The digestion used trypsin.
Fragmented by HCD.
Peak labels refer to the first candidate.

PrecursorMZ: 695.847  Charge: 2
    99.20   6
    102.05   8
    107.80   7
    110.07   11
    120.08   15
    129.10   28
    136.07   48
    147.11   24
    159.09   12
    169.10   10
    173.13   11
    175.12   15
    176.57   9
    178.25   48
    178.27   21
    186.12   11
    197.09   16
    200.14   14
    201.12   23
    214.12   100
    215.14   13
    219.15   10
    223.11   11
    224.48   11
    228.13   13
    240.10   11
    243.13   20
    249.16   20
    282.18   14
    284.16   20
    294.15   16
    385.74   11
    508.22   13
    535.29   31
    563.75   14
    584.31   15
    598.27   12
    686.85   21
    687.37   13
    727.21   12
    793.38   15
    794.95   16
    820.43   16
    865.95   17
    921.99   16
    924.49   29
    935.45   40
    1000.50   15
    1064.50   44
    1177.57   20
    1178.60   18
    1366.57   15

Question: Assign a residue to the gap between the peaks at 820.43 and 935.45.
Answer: Gap 115.02: aspartate (D), residue mass 115.03.

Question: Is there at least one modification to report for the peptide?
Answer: Yes: oxidation on M12.

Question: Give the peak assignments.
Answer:
mz,ion
147.11,y(1) +K
294.15,y(2) +M(ox)
535.29,y(5) +GAI
820.43,y(8) +GLD
935.45,y(9) +D
1064.50,y(10) +E
1177.57,y(11) +I
214.12,b(2) +VN
129.10,y(1)-H2O
1000.50,y(10)-CH4SO
197.09,b(2)-NH3
186.12,a(2)
686.85,precursor-H2O++
102.05,E immonium

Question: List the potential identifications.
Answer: VNIEDGLDGAIM(ox)K (firm)